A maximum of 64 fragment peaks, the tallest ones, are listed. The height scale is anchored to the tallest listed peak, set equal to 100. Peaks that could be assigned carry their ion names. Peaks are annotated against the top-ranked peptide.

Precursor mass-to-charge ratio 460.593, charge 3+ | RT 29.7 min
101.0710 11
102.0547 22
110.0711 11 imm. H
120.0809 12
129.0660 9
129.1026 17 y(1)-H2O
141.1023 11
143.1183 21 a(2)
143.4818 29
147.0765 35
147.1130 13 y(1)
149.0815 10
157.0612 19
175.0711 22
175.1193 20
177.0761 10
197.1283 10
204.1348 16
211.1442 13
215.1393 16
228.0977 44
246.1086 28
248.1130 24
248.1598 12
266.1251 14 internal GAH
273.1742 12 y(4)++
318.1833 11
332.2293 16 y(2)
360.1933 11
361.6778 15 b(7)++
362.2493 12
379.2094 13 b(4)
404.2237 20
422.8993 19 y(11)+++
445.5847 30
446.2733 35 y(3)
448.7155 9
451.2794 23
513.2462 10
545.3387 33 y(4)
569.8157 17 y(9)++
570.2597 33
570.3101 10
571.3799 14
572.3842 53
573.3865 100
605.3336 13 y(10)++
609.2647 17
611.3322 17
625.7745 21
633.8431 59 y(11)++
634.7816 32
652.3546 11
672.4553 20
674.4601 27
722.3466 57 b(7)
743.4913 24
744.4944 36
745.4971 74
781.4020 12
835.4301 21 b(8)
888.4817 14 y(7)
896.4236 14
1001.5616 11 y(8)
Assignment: IGAHIDDIVNK(+57.02)K (moderate, 70%) / other (very low, 30%)
Observed mass: 1378.757 Da

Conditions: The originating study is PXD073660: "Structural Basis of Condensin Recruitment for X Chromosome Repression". Source species: Caenorhabditis elegans. Cleavage enzyme: trypsin. The instrument was Orbitrap Ascend.